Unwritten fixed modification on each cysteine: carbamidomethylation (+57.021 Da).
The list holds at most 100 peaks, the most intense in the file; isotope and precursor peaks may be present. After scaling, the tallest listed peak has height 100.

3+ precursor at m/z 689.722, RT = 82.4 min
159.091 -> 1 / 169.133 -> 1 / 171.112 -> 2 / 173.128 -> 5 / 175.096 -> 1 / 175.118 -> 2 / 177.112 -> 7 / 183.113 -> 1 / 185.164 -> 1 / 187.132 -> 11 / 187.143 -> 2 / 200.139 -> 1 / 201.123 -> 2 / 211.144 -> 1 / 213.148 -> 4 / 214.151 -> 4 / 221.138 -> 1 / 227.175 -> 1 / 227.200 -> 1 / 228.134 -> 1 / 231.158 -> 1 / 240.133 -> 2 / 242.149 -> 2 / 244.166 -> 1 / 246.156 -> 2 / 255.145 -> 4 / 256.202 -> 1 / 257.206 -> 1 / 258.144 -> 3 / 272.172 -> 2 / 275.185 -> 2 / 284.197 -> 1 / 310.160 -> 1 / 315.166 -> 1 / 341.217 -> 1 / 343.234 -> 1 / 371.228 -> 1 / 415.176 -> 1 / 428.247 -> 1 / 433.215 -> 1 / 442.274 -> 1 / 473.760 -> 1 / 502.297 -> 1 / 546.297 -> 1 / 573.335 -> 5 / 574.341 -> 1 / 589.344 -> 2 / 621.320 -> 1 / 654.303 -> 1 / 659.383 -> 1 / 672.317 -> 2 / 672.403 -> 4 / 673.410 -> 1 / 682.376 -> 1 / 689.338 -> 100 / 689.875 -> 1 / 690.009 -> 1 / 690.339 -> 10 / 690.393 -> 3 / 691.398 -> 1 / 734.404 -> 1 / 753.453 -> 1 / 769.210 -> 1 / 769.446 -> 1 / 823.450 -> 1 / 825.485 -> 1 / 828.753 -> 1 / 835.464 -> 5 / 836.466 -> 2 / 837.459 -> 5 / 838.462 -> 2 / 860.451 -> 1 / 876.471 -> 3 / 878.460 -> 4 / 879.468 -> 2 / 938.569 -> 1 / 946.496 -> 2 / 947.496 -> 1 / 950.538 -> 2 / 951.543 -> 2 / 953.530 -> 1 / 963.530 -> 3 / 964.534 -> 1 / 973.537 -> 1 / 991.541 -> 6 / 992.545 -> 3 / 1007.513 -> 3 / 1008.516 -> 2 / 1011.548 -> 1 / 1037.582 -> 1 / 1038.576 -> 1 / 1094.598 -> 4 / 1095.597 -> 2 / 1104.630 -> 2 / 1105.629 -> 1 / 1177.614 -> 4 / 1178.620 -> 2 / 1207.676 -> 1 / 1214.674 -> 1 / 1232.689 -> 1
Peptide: KYSIELSGLLQYVANQLK
Estimated probability: 0.99
Modified residues: none; Formula: C95H155N23O28; Theoretical neutral mass: 2066.1412 Da; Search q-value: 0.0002; From protein: THO complex subunit 2 (tho2, E2QCS8); Protein positions: 713-730; Precursor neutral mass: 2066.144 Da
Peak assignments: LSG-H2O internal at 240.133, LSG internal at 258.144, GLL internal at 284.197, y3-NH3 at 371.228, y4 at 502.297, y5 at 573.335, y5 isotope at 574.341, b5 at 621.320, y6 at 672.403, y6 isotope at 673.410, b6 at 734.404, y7 at 835.464, y7 isotope at 836.466, b8-H2O at 860.451, b8 at 878.460, b8 isotope at 879.468, y8-NH3 at 946.496, y8-NH3 isotope at 947.496, y8 at 963.530, y8 isotope at 964.534, b9-H2O at 973.537, b9 at 991.541, b9 isotope at 992.545, b10 at 1104.630, b10 isotope at 1105.629, b11-H2O at 1214.674, b11 at 1232.689

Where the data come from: Sample from Drosophila melanogaster. Conditions of this sample: material: ovary; genotype: transgenic Zucchini-TurboID; treatment: bait: Zucchini-TurboID; extract: streptavidin-enriched biotinylated peptides. The proteins had been digested by trypsin. The measurements used Orbitrap Eclipse as the mass spectrometer and HCD for fragmentation.